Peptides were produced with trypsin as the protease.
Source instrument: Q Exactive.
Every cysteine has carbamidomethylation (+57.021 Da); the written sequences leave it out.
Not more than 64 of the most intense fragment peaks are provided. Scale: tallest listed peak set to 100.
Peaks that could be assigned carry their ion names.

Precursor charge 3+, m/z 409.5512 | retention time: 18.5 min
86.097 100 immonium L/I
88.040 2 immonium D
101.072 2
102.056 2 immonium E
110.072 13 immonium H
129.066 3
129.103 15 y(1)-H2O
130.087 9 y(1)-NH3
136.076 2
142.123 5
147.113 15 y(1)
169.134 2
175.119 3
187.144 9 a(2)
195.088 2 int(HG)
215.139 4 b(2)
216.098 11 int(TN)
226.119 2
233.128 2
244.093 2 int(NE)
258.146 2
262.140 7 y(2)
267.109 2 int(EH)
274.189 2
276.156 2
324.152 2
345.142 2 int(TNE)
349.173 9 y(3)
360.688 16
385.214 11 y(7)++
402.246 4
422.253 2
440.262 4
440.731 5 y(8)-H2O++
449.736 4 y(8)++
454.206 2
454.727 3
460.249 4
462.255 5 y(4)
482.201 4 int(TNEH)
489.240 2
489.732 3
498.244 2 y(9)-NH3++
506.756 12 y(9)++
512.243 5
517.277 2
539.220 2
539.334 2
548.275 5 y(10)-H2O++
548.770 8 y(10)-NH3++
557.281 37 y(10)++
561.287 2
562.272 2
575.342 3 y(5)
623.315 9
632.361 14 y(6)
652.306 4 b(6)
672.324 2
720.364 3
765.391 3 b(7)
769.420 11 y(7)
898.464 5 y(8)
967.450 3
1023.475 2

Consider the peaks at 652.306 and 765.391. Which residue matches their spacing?
Gap 113.085: leucine or isoleucine (L/I), residue mass 113.084.

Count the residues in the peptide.
11 residues long.

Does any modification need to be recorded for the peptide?
Nope.

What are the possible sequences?
1) ITNEHGLLSDK | near certain, 99%

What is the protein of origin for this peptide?
Antitoxin (GPY51_20185, A0A6L9JTQ5), residues 65 to 75.

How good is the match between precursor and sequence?
The calculated m/z comes out at 409.5507, for an error of +1.2 ppm.

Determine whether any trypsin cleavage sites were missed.
It has none.

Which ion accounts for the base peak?
mz=86.097; ion=immonium L/I; description=the immonium ion of leucine or isoleucine